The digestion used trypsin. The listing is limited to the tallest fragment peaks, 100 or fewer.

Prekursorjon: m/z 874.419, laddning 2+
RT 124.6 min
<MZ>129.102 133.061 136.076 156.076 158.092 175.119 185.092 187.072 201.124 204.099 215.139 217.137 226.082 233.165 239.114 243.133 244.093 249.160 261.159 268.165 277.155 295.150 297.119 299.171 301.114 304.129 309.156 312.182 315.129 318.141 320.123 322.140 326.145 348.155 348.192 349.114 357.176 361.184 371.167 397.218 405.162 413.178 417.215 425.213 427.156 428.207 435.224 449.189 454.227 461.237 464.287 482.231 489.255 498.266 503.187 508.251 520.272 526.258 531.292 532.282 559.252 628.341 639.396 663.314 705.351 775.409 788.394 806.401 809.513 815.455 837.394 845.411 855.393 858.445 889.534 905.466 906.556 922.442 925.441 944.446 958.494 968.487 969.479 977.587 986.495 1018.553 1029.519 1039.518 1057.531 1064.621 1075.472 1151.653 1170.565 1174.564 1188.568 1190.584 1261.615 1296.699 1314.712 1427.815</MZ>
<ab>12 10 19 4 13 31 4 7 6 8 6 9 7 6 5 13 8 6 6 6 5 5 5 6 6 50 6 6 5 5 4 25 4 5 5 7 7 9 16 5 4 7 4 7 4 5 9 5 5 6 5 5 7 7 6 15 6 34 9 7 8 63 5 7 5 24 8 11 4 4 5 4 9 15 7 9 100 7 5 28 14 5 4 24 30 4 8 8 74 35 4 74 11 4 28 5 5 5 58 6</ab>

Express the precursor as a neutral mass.
Result 1746.823 Da; calc: (m/z − 1.00728) × 2.

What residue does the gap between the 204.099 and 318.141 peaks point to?
The observed gap, 114.042, agrees with the residue mass of asparagine (N), 114.043.

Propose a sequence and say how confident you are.
ISSHTPSYLAMLENAN (confidence 99%)

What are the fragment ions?
b10 (1057.531) | b5 (526.258) | b9 (986.495) | b11 (1188.568) | Y immonium (136.076) | b5-H2O (508.251) | a9 (958.494) | b11-H2O (1170.565) | y1 (133.061) | int SYLA (435.224) | b8-H2O (855.393) | b10-H2O (1039.518) | y2 (204.099) | a5 (498.266) | y2-NH3 (187.072) | int PSYLAM (663.314) | int SSHT (413.178) | int LEN (357.176) | b4 (425.213) | b2 (201.124) | y3-NH3 (301.114) | int PSYL (461.237) | int PSY (348.155) | int ENA (315.129) | int ENA-H2O (297.119) | y3 (318.141) | b8-H2O++ (428.207) | a4 (397.218) | b9-H2O (968.487) | int YLA (348.192) | int SHT (326.145)

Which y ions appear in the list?
y1, y2 and y3.

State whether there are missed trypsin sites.
No.